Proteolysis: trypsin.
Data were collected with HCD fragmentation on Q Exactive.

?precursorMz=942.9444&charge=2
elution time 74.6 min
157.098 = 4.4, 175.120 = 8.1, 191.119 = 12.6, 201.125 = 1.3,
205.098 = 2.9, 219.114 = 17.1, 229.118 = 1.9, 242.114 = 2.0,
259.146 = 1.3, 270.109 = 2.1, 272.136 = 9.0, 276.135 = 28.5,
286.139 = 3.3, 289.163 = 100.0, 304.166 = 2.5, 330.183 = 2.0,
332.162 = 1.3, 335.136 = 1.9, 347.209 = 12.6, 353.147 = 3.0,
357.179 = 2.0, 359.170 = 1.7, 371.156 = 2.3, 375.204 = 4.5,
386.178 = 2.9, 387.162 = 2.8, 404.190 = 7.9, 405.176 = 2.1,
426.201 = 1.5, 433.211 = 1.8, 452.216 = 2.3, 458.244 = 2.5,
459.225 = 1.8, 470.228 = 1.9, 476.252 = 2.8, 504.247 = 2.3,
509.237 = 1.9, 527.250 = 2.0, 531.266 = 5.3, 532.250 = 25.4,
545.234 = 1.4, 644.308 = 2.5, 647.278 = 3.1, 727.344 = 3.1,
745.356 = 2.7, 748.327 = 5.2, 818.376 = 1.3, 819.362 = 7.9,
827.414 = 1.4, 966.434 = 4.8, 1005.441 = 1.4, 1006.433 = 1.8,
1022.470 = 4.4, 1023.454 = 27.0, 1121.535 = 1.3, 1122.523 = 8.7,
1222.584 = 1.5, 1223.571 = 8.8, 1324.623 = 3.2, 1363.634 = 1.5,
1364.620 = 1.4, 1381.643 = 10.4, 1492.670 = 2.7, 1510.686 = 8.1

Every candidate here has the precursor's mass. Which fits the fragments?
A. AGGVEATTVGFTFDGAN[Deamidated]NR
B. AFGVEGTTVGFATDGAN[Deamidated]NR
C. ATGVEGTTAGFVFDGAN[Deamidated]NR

B: AFGVEGTTVGFATDGAN[Deamidated]NR. b and y ion matches: 5 for A, 18 for B and 5 for C.

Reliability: very high
Interpreted peaks: 175.120 y_1, 289.163 y_2, 404.190 y_3, 532.250 y_5, 647.278 y_6, 748.327 y_7, 819.362 y_8, 966.434 y_9, 1023.454 y_10, 1122.523 y_11, 1223.571 y_12, 1324.623 y_13, 1381.643 y_14, 1510.686 y_15, 219.114 b_2, 276.135 b_3, 375.204 b_4, 504.247 b_5, 272.136 y_2-NH3, 386.178 y_3-H2O, 387.162 y_3-NH3, 1005.441 y_10-H2O, 1006.433 y_10-NH3, 1363.634 y_14-H2O, 1364.620 y_14-NH3, 1492.670 y_15-H2O, 644.308 b_7-H2O, 745.356 b_8-H2O, 191.119 a_2, 347.209 a_4, 476.252 a_5, 157.098 int GV, 201.125 int TV, 205.098 int FG, 229.118 int VE, 286.139 int GVE, 304.166 int FGV, 433.211 int FGVE